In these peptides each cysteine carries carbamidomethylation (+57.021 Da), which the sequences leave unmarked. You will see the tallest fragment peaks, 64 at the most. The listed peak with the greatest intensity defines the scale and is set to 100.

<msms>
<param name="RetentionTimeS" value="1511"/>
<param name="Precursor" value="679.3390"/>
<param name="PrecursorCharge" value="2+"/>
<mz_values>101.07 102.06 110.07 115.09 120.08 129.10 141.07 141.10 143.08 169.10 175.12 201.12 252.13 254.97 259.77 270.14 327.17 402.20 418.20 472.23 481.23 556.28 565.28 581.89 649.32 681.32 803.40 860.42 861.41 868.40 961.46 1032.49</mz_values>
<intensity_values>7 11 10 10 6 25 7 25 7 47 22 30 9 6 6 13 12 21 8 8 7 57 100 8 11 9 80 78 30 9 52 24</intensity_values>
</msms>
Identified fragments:
* 175.12 = y1
* 649.32 = y7
* 803.40 = y9
* 402.20 = y9^2
* 860.42 = y10
* 961.46 = y11
* 481.23 = y11^2
* 565.28 = y13^2
* 472.23 = y11-H2O^2
* 556.28 = y13-H2O^2
* 201.12 = a2
* 141.10 = int(PA-CO)
* 169.10 = int(PA)
* 252.13 = int(PAT-H2O)
* 270.14 = int(PAT)
* 327.17 = int(PATG)
Peptide: DLPATGPGGTTAGSR
Match confidence: 90%
Modified residues: none
Molecular formula: C55H92N18O22
Error: +0.1 ppm
Matched intensity: 76%
Bonds covered: 6 of 14
Protein match: Zinc finger (CCCH type) motif-containing protein (TGGT1_309200, S7USU6)
Residues: 774-788
Species: Toxoplasma gondii
Precursor neutral mass: 1356.663 Da
Stretches of unproven order: D1-L2, P3-A4, P7-G8, G9-S14

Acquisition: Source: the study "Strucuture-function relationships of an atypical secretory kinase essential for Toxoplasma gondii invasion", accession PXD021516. Biological source: Toxoplasma gondii GT1. RON4 immunoprecipitate run into SDS-PAGE gel, in-gel trypsin digestion, nanoLC (Easy nLC 1000, C18) on Q Exactive Plus Orbitrap. Cleavage enzyme: trypsin. Spectrometer: Q Exactive Plus.